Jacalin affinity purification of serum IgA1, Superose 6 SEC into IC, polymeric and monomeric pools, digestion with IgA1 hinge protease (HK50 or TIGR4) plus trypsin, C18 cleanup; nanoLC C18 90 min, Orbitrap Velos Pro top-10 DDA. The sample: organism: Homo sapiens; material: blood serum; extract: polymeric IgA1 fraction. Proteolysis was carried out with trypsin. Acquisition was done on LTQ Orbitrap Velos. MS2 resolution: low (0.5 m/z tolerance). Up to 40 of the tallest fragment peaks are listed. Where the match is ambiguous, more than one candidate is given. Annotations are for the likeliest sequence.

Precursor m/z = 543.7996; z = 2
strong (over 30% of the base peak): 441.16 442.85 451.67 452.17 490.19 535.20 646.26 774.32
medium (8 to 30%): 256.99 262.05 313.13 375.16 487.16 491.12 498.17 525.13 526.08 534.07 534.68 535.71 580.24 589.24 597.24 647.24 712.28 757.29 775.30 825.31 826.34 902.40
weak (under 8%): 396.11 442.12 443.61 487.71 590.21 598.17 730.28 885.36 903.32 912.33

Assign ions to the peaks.
262.05 -> y(2), 313.13 -> b(3), 375.16 -> y(3), 441.16 -> b(4), 442.12 -> b(4) isotope, 451.67 -> y(8)^2+, 487.16 -> y(9)^2+, 490.19 -> y(4), 491.12 -> y(4) isotope, 498.17 -> b(5), 535.20 -> precursor-18^2+, 580.24 -> b(6)-17, 589.24 -> y(5), 590.21 -> y(5) isotope, 597.24 -> b(6), 598.17 -> b(6) isotope, 646.26 -> y(6), 647.24 -> y(6) isotope, 712.28 -> b(7), 757.29 -> y(7)-17, 774.32 -> y(7), 775.30 -> y(7) isotope, 825.31 -> b(8), 826.34 -> b(8) isotope, 885.36 -> y(8)-17, 902.40 -> y(8), 903.32 -> y(8) isotope, 912.33 -> b(9)

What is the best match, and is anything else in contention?
LAQQGVDISR
Confidence: confident